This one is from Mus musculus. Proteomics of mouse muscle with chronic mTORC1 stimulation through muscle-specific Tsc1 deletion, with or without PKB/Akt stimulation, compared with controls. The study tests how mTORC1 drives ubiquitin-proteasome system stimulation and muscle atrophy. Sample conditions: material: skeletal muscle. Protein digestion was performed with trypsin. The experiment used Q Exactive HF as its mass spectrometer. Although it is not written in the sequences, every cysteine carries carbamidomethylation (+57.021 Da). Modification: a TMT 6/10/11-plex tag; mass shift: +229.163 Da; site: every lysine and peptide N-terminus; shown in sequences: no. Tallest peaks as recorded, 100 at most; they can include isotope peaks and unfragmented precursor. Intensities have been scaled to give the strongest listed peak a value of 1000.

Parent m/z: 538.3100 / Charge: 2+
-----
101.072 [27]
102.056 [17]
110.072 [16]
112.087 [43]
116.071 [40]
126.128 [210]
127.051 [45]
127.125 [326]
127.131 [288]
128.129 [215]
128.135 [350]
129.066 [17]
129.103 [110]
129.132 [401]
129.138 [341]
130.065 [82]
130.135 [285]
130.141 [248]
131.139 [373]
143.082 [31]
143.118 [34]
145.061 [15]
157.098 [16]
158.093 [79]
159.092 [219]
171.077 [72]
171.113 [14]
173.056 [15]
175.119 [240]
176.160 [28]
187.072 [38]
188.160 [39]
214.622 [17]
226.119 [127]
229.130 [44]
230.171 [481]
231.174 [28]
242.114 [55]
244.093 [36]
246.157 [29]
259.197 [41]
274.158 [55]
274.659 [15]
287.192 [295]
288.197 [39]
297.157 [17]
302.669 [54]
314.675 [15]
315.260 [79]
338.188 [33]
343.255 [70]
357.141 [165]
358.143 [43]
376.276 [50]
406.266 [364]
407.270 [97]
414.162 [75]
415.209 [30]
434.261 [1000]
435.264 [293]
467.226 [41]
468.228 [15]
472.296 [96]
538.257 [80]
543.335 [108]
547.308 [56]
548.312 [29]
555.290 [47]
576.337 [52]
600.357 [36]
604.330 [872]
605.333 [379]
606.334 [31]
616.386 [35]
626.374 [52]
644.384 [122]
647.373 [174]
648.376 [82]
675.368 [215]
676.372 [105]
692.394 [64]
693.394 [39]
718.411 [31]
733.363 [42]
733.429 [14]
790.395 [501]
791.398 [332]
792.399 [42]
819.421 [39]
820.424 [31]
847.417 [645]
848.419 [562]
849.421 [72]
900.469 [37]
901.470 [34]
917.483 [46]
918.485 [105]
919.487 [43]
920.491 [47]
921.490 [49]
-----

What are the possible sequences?
IEATWAR
Assignment confidence: secure, 98%
Other possibilities: none

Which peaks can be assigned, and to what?
102.056 imm. E, 112.087 imm. R-17, 126.128 reporter, 127.125 reporter, 127.131 reporter, 128.129 reporter, 128.135 reporter, 129.132 reporter, 129.138 reporter, 130.135 reporter, 130.141 reporter, 131.139 reporter, 158.093 y1-17, 159.092 imm. W, 175.119 y1, 229.130 y2-17, 230.171 tag ion, 231.174 tag ion M+1, 246.157 y2, 302.669 y5^2, 315.260 a1, 343.255 b1, 415.209 y3-17, 472.296 b2, 543.335 b3, 616.386 a4, 626.374 b4-18, 644.384 b4, 733.363 y6

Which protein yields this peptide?
Large ribosomal subunit protein bL17m (Mrpl17, Q9D8P4), residues 42 to 48.